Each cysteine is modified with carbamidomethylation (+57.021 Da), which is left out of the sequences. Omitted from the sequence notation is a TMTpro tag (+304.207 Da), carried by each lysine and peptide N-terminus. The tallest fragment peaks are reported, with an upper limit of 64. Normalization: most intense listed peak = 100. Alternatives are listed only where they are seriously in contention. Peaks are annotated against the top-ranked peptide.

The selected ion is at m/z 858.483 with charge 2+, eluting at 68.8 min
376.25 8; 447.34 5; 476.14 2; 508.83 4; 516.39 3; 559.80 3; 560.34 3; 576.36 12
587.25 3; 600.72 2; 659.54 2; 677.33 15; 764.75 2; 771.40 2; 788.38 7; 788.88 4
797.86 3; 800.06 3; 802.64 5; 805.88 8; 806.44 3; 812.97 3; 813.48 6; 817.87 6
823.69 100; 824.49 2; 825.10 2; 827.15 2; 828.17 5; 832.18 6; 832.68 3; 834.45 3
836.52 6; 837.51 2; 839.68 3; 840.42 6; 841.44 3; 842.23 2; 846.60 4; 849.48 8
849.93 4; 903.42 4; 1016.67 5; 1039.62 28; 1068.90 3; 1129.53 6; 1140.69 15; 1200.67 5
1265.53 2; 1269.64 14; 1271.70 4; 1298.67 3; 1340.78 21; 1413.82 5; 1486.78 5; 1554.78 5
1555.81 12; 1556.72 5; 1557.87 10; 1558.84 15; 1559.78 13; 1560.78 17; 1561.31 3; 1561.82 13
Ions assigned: y5 (516.39), y6 (587.25), y8 (813.48), y10 (1039.62), y11 (1140.69), y12 (1269.64), y13 (1340.78), b1 (376.25), b2 (447.34), b3 (576.36), b4 (677.33), b6 (903.42), b7 (1016.67), b8 (1129.53), b9 (1200.67), b10 (1271.70), precursor-H2O²⁺ (849.48)
Best match: AAETPELLAAAQAR
How sure: near certain
Calculated monoisotopic mass: 1714.9538 Da
Share of listed intensity explained: 33%
Bonds covered: 9 of 13
Protein match: Signal transduction response regulator / Tetratricopeptide repeat-containing protein (KY5_3854c, A0A291QB55)
Protein positions: 644-657
Neutral mass: 1714.951 Da

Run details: The sample was obtained from Streptomyces formicae. Sample conditions: material: whole-cell biomass; medium: SFM agar; time: 5 days growth. The digesting enzyme was trypsin. Spectra were recorded on Orbitrap Eclipse using CID fragmentation. Fragment tolerance: 0.5 m/z.